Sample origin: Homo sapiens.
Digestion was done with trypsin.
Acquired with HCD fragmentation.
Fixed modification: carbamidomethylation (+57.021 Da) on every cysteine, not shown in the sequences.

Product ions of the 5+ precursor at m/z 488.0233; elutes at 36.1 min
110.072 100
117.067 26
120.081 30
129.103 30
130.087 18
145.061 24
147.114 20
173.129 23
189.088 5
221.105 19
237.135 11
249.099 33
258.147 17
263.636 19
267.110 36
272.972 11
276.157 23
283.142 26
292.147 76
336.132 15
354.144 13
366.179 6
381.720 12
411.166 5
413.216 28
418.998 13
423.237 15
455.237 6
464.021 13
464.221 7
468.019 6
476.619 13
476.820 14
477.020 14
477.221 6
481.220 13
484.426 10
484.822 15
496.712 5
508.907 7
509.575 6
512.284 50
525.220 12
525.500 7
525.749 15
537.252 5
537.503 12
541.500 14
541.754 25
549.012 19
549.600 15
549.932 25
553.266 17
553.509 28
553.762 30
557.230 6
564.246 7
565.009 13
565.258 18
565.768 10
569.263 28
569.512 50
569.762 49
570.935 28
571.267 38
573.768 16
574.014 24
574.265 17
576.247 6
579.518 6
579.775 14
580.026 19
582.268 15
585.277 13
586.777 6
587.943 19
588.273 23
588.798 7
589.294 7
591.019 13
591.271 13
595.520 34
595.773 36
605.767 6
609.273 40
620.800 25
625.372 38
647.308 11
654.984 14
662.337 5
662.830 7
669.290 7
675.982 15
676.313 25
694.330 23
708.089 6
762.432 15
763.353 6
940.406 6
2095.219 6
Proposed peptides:
* GSEHSLDGEHFAMEM[Oxidation]HIVHEK, 85%
* GSEHSLDGEHFAM[Oxidation]EMHIVHEK, 10%
The peaks do not settle the modification site.
Mods: oxidation on M15; Chemical formula: C103H154N30O35S2; Calculated mass: 2435.0634 Da; Bond coverage: 16 of 20; Organism: Homo sapiens; Observed mass: 2435.080 Da; Order not fixed by the main ion series: E3-H4, S5-L6, G8-E9, M13-E14
Fragment annotation for the leading candidate:
110.072 → immonium H
117.067 → a2
120.081 → immonium F
129.103 → y1-H2O
130.087 → y1-NH3
145.061 → b2
147.114 → y1
258.147 → y2-H2O
276.157 → y2
336.132 → int(SEH-H2O)
354.144 → int(SEH)
366.179 → int(VHE)
381.720 → y6++
411.166 → b4
413.216 → y3
423.237 → y7-CH4SO++
455.237 → y7++
476.619 → y20^5
476.820 → y20^5 13C
477.020 → y20^5 13C2
477.221 → y20^5 13C3
484.426 → precursor-H2O^5
508.907 → y12+++
512.284 → y4
525.220 → b10++
570.935 → y14+++
571.267 → y14+++ 13C
585.277 → y9++
588.798 → y10-CH4SO++
609.273 → y15+++
620.800 → y10++
625.372 → y5
662.337 → y11-CH4SO++
675.982 → y17+++
676.313 → y17+++ 13C
694.330 → y11++
762.432 → y6